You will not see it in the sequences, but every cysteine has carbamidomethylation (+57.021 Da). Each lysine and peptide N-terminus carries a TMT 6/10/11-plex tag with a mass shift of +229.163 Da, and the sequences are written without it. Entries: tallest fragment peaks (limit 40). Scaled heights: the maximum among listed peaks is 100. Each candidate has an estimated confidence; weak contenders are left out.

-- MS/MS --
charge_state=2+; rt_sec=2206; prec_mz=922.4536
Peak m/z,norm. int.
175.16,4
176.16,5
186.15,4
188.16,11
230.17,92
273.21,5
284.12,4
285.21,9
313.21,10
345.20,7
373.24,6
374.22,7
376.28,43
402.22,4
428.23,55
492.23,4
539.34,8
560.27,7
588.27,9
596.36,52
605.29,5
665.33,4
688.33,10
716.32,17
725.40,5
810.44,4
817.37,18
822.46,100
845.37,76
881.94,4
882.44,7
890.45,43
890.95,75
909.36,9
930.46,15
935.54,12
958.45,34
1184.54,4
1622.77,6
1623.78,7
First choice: M[Oxidation]DCQEIPEGYK
Probability correct: 0.99
Runners-up: nothing close
Modifications: oxidation on M1
Molecular formula: C73[13C]8H128N16[15N]2O26S2
Precursor mass error: +1.6 ppm
Bonds covered: 7 of 10
Source protein: Filamin-B (Flnb, Q80X90)
Position in protein: 2429-2439
Observed mass: 1842.893 Da
Peak identities: intact tag = 230.17 | internal-PEG = 284.12 | y1 = 376.28 | b2-CH4SO = 428.23 | b2 = 492.23 | y2 = 539.34 | b3-CH4SO = 588.27 | y3 = 596.36 | b4-CH4SO = 716.32 | y4 = 725.40 | y5 = 822.46 | b5-CH4SO = 845.37 | p-CH4SO²⁺ = 890.45 | p-CH4SO²⁺ isotope = 890.95 | b5 = 909.36 | y6 = 935.54 | b6-CH4SO = 958.45 | b8-CH4SO = 1184.54

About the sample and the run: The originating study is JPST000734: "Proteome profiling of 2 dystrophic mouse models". Biological source: Mus musculus. Recorded for this sample: strain: C57BL/6 background; material: tibialis anterior muscle; health: mixed: healthy and Duchenne muscular dystrophy models; time: 16 weeks of age; multiplexed genotypes: wild type, mdx, mdx52 (3 mice each); fraction: IEF fraction 24. The peptides come from proteins digested with trypsin. Acquired on Q Exactive with HCD.